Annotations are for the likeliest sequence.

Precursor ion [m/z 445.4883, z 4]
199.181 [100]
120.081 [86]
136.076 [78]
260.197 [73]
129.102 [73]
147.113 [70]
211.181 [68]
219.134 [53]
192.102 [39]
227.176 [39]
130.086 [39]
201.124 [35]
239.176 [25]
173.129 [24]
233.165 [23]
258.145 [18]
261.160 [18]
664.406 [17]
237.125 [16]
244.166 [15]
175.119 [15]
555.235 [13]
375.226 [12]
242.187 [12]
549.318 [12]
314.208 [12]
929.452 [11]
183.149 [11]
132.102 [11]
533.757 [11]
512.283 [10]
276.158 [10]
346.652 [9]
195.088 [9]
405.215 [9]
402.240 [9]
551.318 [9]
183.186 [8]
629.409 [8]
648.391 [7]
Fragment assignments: 147.113 [y1 +K], 276.158 [y2 +E], 375.226 [y3 +V], 512.283 [y4 +H], 929.452 [y9], 533.757 [y10 2+ +H], 239.176 [b2 +[Delta:H(2)C(2)]-IV], 402.240 [b3 +Y], 129.102 [y1-H2O], 130.086 [y1-NH3], 258.145 [y2-H2O], 211.181 [a2], 136.076 [imm(Y)]
Peptide call: [Delta:H(2)C(2)]-IVYTPLHGTGAMHVEK [0.85]
Mods: an acetaldehyde adduct on the N-terminus
Calculated monoisotopic mass: 1777.9185 Da
Error: +3.1 ppm
Explained intensity: 39%
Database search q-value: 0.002
Protein: Phosphohexose mutase family protein (TDE_1998, Q73L67)
Position in protein: 238-253
Measured neutral mass: 1777.924 Da
Residues the ladder does not order: I1-V2, T4-L6, G8-M12

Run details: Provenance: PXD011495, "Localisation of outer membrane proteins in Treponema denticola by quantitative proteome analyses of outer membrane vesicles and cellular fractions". Sample species: Treponema denticola ATCC 35405. Experimental condition: strain: ATCC 35405. The digest was prepared with trypsin. Data were collected with HCD fragmentation on Q Exactive.